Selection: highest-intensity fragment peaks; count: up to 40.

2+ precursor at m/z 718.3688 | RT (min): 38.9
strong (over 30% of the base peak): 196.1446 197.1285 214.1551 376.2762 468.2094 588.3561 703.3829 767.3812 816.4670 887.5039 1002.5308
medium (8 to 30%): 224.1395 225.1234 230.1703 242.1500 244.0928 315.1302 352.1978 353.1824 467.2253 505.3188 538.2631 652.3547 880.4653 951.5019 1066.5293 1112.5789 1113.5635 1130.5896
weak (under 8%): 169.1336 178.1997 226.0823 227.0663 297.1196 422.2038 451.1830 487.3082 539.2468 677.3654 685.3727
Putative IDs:
1) QIQDAIDM[Oxidation]EK[TMT6plex] [very strong, 99%]
Modified residues: oxidation on M8 and a TMT 6/10/11-plex tag on K10
Elemental formula: C57[13C]4H103N14[15N]O22S
Calculated mass: 1434.7227 Da
Error: +0.2 ppm
Explained intensity: 79%
From protein: ATP synthase peripheral stalk subunit b, mitochondrial (Atp5pb, Q9CQQ7)
Organism: Mus musculus
Measured neutral mass: 1434.723 Da
Stretches of unproven order: Q1-I2
Peak assignments:
mz,ion
214.1551,a2
224.1395,b2-H2O
225.1234,b2-NH3
230.1703,tag ion
242.1500,b2
315.1302,QDA internal
352.1978,b3-H2O
353.1824,b3-NH3
376.2762,y1
467.2253,b4-H2O
468.2094,b4-NH3
487.3082,y2-H2O
505.3188,y2
538.2631,b5-H2O
539.2468,b5-NH3
588.3561,y3-CH4SO
652.3547,y3
703.3829,y4-CH4SO
767.3812,y4
816.4670,y5-CH4SO
880.4653,y5
887.5039,y6-CH4SO
951.5019,y6
1002.5308,y7-CH4SO
1066.5293,y7
1130.5896,y8-CH4SO

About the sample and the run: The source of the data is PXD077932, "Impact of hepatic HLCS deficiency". This one is from Mus musculus. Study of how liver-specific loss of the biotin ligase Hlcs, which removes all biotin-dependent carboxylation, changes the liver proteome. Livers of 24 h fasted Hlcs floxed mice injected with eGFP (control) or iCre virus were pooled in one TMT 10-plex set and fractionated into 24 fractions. Experimental condition: run type: fraction series; material: liver; genotype: Hlcs floxed; time: 24 h fasted; tmt mix: eGFP-injected control and iCre-injected Hlcs liver knockout; fraction: 14. The protease used was trypsin. Precursors were fragmented using HCD; instrument: Orbitrap Fusion Lumos.